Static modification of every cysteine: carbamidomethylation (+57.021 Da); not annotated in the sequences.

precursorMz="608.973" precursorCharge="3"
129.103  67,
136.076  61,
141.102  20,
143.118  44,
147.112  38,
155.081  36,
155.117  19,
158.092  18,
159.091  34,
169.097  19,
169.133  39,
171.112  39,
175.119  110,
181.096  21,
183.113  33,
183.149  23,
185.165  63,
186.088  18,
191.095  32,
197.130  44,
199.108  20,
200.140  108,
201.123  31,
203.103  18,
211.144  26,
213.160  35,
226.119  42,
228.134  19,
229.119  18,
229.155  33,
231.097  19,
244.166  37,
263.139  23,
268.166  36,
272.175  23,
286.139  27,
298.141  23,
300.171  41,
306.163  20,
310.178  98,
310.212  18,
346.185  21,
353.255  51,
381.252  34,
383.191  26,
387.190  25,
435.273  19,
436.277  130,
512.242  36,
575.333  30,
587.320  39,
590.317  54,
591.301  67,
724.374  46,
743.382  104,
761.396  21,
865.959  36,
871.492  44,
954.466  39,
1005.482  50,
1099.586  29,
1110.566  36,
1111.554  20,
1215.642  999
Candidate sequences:
* GLGTEHMPQIADWITR - probable
PTMs: none
Observed mass: 1823.897 Da
Residues whose order the peaks leave open: G1-L2, T4-H6, P8-I10, A11-D12, W13-T15
What each peak is:
129.103  67 <?>,
136.076  61 <?>,
141.102  20 <?>,
143.118  44 <a2>,
147.112  38 <?>,
155.081  36 <?>,
155.117  19 <?>,
158.092  18 <y1-NH3>,
159.091  34 <immonium W>,
169.097  19 <?>,
169.133  39 <?>,
171.112  39 <b2>,
175.119  110 <y1>,
181.096  21 <?>,
183.113  33 <?>,
183.149  23 <?>,
185.165  63 <?>,
186.088  18 <?>,
191.095  32 <?>,
197.130  44 <?>,
199.108  20 <?>,
200.140  108 <a3>,
201.123  31 <?>,
203.103  18 <?>,
211.144  26 <?>,
213.160  35 <?>,
226.119  42 <?>,
228.134  19 <b3>,
229.119  18 <?>,
229.155  33 <?>,
231.097  19 <?>,
244.166  37 <?>,
263.139  23 <?>,
268.166  36 <?>,
272.175  23 <?>,
286.139  27 <?>,
298.141  23 <b6(2+)>,
300.171  41 <?>,
306.163  20 <?>,
310.178  98 <?>,
310.212  18 <?>,
346.185  21 <?>,
353.255  51 <?>,
381.252  34 <?>,
383.191  26 <?>,
387.190  25 <?>,
435.273  19 <?>,
436.277  130 <?>,
512.242  36 <?>,
575.333  30 <y4>,
587.320  39 <?>,
590.317  54 <?>,
591.301  67 <?>,
724.374  46 <?>,
743.382  104 <y6-H2O>,
761.396  21 <y6>,
865.959  36 <?>,
871.492  44 <?>,
954.466  39 <?>,
1005.482  50 <?>,
1099.586  29 <y9>,
1110.566  36 <?>,
1111.554  20 <?>,
1215.642  999 <?>

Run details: Sample: Streptomyces rimosus subsp. rimosus. Glass-bead lysis in ammonium bicarbonate, trifluoroethanol, DTT/iodoacetamide, trypsin digestion, SepPak cleanup; nanoLC C18 67 min gradient on Q Exactive Plus, data-dependent top 10 HCD; MaxQuant label-free quantification. The peptides result from digestion with trypsin. Note that fragments of known charge are reported as if singly charged.